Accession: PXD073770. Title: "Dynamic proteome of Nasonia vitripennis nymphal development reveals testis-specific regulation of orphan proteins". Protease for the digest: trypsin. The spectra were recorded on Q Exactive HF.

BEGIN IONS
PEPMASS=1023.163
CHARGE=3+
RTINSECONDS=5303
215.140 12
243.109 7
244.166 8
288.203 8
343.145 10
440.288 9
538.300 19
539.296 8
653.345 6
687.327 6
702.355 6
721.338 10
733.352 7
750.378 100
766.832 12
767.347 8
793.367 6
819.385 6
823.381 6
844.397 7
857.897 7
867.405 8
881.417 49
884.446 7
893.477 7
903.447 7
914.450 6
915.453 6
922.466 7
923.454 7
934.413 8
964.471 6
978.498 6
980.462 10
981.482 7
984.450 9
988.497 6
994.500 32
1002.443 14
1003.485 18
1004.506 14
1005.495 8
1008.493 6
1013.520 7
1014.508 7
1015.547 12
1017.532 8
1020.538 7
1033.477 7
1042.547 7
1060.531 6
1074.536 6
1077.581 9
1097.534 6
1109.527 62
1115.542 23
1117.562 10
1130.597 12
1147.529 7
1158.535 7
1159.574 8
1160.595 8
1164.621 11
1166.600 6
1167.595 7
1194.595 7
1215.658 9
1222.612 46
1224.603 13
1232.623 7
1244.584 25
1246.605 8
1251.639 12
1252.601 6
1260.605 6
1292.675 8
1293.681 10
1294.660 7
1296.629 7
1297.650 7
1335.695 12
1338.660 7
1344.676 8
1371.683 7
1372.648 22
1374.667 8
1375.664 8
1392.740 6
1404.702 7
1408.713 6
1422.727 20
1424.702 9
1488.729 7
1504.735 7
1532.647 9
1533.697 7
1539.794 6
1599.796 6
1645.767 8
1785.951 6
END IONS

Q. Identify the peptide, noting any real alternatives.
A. TIDEFTHSALEQC[+57.0215]LSLLDLMPDTVYR (almost certain, 99%)

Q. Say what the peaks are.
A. y4 538.30 | y6 750.38 | y7 881.42 | y8 994.50 | y9 1109.53 | y10 1222.61 | y11 1335.70 | y12 1422.73 | b2 215.14 | b7 844.40 | b9 1002.44 | b10 1115.54 | b11 1244.58 | b12 1372.65 | b13 1532.65 | b13(2+) 766.83 | b14 1645.77 | b14(2+) 823.38 | b16(2+) 923.45 | b20(2+) 1159.57 | y6-17 733.35 | y12-18 1404.70 | y15-18(2+) 903.45 | y18-17(2+) 1060.53 | y22-17(2+) 1296.63 | b9-18 984.45 | b10-18 1097.53 | b15-18(2+) 857.90 | b16-18(2+) 914.45

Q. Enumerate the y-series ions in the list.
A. y4, y6, y7, y8, y9, y10, y11 and y12.

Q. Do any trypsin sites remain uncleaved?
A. Zero.

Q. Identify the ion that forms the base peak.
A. The peak at m/z 750.378 comes from y6, that is, the last 6 residues (PDTVYR), charge 1+.

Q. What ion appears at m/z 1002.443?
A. Peak m/z 1002.443 -> b9: the first 9 residues (TIDEFTHSA), charge 1+.